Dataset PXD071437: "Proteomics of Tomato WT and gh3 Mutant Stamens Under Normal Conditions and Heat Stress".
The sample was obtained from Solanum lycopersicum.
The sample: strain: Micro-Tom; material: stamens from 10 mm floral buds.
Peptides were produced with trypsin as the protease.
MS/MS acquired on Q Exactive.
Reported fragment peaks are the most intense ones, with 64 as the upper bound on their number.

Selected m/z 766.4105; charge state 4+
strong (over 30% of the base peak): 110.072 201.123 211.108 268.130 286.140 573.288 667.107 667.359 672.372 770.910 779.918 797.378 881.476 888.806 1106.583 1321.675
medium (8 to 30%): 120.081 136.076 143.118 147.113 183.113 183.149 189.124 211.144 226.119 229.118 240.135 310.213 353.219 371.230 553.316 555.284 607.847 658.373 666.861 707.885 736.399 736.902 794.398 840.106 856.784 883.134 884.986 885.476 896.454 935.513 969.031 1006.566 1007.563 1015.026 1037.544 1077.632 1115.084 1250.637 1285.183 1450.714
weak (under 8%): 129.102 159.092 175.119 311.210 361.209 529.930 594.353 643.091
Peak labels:
y1: 147.113
y3: 361.209
y5: 573.288
y7: 797.378
y8: 896.454
y10: 1106.583
y12: 1250.637
y13: 1321.675
y14: 1450.714
y15^2: 794.398
y15^3: 529.930
y20^2: 1015.026
y22^2: 1115.084
y27^3: 888.806
b2: 229.118
b3: 286.140
b20^2: 935.513
y1-18: 129.102
y5-18: 555.284
b2-18: 211.108
b3-18: 268.130
b27-18^2: 1285.183
a2: 201.123
internal LP-28: 183.149
internal LP: 211.144
internal PGA: 226.119
internal PLV: 310.213
immonium H: 110.072
Top candidate: EVGLPPGALSILTGLGHEAGSPLVSHPDVDK
P(correct): 99%
Modified residues: none; Formula: C136H220N36O44; Calculated mass: 3061.6084 Da; Mass error: +1.5 ppm; Matched intensity: 52%; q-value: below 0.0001; Protein match: Aminoaldehyde dehydrogenase 2 (AMADH2, B6ECN9); Location: 203-233; Neutral mass: 3061.613 Da; Stretches of unproven order: E1-V2, P5-L9, S10-I11, L12-G16, P22-L23, S25-H26, P27-D28, V29-D30